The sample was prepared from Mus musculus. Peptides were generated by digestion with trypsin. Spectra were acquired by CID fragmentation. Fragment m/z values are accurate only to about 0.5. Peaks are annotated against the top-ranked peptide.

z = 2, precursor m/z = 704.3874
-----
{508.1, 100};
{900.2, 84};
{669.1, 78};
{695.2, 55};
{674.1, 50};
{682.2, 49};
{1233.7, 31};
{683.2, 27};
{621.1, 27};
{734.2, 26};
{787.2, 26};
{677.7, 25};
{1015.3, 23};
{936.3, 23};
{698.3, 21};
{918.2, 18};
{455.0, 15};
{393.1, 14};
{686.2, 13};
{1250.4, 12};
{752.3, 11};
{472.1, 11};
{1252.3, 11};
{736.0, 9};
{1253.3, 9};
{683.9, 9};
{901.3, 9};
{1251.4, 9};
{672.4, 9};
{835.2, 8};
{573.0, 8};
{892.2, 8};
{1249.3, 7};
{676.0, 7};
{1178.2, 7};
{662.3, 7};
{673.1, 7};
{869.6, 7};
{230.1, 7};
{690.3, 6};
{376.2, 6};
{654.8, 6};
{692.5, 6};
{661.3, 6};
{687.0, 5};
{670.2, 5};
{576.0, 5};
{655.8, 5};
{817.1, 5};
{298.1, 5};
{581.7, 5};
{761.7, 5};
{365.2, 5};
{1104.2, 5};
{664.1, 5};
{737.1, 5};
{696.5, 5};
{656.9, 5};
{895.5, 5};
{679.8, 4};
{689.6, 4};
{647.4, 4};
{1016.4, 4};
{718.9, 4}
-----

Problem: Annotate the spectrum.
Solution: {"508.1": "b2+", "900.2": "y8+", "695.2": "precursor-H2O++", "674.1": "y6+", "1233.7": "b9+", "621.1": "b3+", "734.2": "b4+", "787.2": "y7+", "1015.3": "y9+", "936.3": "b6+", "918.2": "b6-H2O+", "455.0": "y4-NH3+", "393.1": "b1+", "472.1": "y4+", "901.3": "y8+ isotope", "835.2": "b5+", "573.0": "y5+", "365.2": "a1+", "1104.2": "b8+", "1016.4": "y9+ isotope"}

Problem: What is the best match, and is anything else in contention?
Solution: (tmt)-YDIITTPAER
Match confidence: firm

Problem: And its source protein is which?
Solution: Membrane protein FAM174B (Fam174b, Q8K064), residues 120 to 129.